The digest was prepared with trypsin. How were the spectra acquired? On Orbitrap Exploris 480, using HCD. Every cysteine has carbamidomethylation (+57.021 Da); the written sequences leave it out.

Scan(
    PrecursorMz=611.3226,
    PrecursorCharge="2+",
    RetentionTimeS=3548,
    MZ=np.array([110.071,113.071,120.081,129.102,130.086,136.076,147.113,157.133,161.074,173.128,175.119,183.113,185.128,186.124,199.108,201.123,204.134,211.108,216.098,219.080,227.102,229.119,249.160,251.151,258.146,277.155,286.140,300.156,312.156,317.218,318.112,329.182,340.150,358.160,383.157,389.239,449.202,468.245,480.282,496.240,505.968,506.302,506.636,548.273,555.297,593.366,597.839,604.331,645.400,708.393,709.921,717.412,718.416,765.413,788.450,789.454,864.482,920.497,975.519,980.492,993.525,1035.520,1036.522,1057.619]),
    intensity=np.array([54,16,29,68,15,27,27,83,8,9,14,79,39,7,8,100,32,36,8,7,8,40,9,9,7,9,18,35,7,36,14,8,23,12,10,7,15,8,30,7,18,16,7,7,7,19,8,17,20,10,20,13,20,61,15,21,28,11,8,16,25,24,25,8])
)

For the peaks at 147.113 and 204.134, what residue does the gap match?
Gap: 57.021 | Match: glycine (G) | Residue mass: 57.021

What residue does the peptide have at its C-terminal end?
Lysine (K).

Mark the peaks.
147.113: y1
204.134: y2
317.218: y3
480.282: y4
593.366: y5
708.393: y6
765.413: y7
864.482: y8
993.525: y9
229.119: b2
358.160: b3
129.102: y1-H2O
130.086: y1-NH3
186.124: y2-H2O
975.519: y9-H2O
211.108: b2-H2O
340.150: b3-H2O
496.240: b5-H2O
201.123: a2
286.140: internal-EVG
449.202: internal-GDIY
136.076: Imm-Y

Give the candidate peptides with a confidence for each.
EVEVGDIYLGK
Confidence: almost certain, 99%
Runners-up: none close
Further peaks fit a co-eluting peptide: ALDMALSQIEK, 2+, precursor 609.82. Ions: b2 185.128, b3 300.156, y3 389.239, y5 604.331, y6 717.412, y7 788.450